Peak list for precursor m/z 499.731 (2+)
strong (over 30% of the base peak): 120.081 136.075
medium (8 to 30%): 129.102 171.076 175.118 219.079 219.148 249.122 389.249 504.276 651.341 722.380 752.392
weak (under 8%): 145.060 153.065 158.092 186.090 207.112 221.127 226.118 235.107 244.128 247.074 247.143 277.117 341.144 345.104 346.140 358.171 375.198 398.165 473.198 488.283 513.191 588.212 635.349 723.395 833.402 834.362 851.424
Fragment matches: 175.118: y(1) +R; 389.249: y(3) +TL; 504.276: y(4) +D; 651.341: y(5) +F; 752.392: y(6) +T; 247.074: b(2) +DM; 158.092: y(1)-17; 244.128: y(4)-17(2+); 219.079: a(2); 120.081: imm F
Sequence: DMTFDTLR (almost certain)
Modifications: none
Monoisotopic mass: 997.4539 Da
Bond coverage: 5 of 7
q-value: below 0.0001
Protein match: Membrane magnesium transporter 2 (Mmgt2, Q8R3L0)
Position in protein: 78-85
Order taken from the database: D1-M2, T6-L7
Likely co-fragmented peptide: FESFLAER, 2+, precursor 499.75. Ions: 277.117: b(2); 375.198: y(3); 488.283: y(4); 635.349: y(5); 722.380: y(6); 851.424: y(7)

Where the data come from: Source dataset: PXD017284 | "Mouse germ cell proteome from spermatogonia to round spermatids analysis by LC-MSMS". This sample is of Mus musculus origin. Sample conditions: material: male germ cells; fraction: fraction 1. Digest: trypsin. Acquisition: HCD on Q Exactive HF.